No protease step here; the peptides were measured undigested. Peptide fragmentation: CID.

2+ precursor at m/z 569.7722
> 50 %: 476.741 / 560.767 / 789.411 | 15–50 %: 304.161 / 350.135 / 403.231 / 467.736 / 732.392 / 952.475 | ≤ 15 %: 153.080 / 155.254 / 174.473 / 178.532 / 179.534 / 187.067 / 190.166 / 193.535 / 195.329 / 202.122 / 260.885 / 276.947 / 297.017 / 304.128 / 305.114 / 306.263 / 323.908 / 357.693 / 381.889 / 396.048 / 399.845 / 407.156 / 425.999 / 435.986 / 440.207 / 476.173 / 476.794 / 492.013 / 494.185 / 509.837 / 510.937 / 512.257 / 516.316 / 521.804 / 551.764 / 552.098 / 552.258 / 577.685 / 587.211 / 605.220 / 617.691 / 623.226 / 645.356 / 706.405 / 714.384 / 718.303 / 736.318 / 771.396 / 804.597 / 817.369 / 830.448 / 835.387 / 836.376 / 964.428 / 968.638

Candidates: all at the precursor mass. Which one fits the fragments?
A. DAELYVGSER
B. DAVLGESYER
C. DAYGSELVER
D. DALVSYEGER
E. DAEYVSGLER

C.

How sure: near certain
Annotated peaks:
304.161	y2
350.135	b3
357.693	y6-18^2
403.231	y3
407.156	b4
467.736	y8-18^2
476.173	b5-18
476.741	y8^2
494.185	b5
512.257	y9^2
516.316	y4
560.767	p-18^2
605.220	b6-18
623.226	b6
645.356	y5
714.384	y6-18
718.303	b7-18
732.392	y6
736.318	b7
771.396	y7-18
789.411	y7
817.369	b8-18
835.387	b8
952.475	y8
964.428	b9